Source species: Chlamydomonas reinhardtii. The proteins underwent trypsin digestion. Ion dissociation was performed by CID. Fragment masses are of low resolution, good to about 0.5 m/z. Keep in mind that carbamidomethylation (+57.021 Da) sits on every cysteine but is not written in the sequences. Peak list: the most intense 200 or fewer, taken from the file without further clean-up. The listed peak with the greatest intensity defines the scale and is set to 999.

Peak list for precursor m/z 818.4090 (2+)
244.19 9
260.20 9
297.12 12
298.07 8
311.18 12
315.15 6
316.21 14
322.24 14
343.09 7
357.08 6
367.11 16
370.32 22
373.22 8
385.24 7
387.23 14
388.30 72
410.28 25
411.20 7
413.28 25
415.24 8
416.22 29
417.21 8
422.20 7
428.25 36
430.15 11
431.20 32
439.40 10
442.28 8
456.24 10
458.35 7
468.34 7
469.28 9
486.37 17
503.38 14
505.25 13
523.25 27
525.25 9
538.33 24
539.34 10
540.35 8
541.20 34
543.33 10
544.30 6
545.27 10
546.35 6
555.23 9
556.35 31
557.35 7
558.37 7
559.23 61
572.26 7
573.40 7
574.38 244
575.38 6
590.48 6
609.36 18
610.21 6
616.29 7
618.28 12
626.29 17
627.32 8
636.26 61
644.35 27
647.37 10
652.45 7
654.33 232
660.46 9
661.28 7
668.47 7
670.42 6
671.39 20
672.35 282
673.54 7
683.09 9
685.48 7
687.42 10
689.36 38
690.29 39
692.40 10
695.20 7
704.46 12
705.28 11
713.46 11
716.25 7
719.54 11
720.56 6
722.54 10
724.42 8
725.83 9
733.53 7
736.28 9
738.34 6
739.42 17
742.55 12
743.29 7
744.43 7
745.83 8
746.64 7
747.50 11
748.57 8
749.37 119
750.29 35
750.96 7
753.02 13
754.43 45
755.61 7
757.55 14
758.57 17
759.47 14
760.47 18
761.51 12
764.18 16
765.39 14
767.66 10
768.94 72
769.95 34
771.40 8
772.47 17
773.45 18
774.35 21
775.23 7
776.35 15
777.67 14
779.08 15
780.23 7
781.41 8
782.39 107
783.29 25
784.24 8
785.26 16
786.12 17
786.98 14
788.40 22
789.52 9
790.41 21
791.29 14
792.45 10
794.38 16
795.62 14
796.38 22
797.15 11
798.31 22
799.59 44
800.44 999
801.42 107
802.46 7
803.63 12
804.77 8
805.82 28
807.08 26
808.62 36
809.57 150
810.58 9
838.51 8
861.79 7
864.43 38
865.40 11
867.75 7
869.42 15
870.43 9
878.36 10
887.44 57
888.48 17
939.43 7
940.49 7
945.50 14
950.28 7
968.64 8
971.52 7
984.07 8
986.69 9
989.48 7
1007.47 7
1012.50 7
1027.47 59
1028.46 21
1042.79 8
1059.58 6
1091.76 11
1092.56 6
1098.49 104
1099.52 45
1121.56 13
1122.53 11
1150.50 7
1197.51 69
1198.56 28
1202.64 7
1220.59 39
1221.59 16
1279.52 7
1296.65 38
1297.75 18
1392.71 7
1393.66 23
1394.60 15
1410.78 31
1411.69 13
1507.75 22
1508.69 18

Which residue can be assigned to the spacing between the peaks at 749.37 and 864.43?
The residue matching the gap of 115.06 is aspartate (D), residue mass 115.03.

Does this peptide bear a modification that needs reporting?
None.

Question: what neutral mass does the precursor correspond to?
1634.803 Da = 2 × (m/z − 1.00728).

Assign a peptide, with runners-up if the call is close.
KPNVVAYDGFEPSGR
Est. probability: 98%

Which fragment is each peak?
416.22 is y4, 749.37 is y7, 864.43 is y8, 1027.47 is y9, 1098.49 is y10, 1197.51 is y11, 1296.65 is y12, 1410.78 is y13, 1507.75 is y14, 538.33 is b5, 887.44 is b8, 1220.59 is b11, 1393.66 is y13-NH3, 809.57 is parent-H2O^2, 417.21 is y4 iso1, 539.34 is b5 iso1, 750.29 is y7 iso1, 865.40 is y8 iso1, 888.48 is b8 iso1, 1028.46 is y9 iso1, 1099.52 is y10 iso1, 1198.56 is y11 iso1, 1221.59 is b11 iso1, 1297.75 is y12 iso1, 1394.60 is y13-NH3 iso1, 1411.69 is y13 iso1, 1508.69 is y14 iso1

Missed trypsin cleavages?
None.

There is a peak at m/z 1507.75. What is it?
m/z 1507.75: y14, the last 14 residues (PNVVAYDGFEPSGR), charge 1+.

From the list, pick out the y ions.
y4, y7, y8, y9, y10, y11, y12, y13 and y14.

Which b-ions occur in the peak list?
b5, b8 and b11.